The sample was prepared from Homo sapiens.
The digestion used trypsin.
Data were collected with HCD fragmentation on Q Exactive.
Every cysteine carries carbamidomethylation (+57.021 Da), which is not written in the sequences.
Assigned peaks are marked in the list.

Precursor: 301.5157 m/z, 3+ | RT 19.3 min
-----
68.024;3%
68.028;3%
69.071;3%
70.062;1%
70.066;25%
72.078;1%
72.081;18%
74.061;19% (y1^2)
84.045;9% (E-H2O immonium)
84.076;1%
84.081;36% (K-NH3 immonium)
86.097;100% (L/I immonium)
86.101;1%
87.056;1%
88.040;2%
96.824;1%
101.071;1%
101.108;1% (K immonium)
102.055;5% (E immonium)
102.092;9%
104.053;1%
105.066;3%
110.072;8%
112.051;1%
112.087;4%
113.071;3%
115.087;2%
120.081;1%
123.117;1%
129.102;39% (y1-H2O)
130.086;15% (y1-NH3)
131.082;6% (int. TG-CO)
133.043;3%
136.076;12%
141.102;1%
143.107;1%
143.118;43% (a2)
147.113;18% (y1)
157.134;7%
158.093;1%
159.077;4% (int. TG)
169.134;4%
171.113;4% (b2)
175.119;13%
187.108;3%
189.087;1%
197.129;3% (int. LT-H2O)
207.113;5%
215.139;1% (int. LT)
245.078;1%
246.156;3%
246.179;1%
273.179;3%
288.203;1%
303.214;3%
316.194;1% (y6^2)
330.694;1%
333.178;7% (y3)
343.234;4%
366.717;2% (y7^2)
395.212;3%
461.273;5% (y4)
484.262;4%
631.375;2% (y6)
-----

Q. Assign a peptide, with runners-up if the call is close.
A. GLTGIKGEK
Probability: 0.95

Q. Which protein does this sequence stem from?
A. Collagen alpha-1(XIV) chain (COL14A1, Q05707), residues 1693 to 1701.

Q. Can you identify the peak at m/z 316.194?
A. Peak at m/z 316.194, assigned y6^2: the last 6 residues (GIKGEK), charge 2+.

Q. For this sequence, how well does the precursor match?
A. Calculated m/z: 301.5150; error: +2.2 ppm.

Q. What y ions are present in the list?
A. y1, y3, y4, y6 and y7.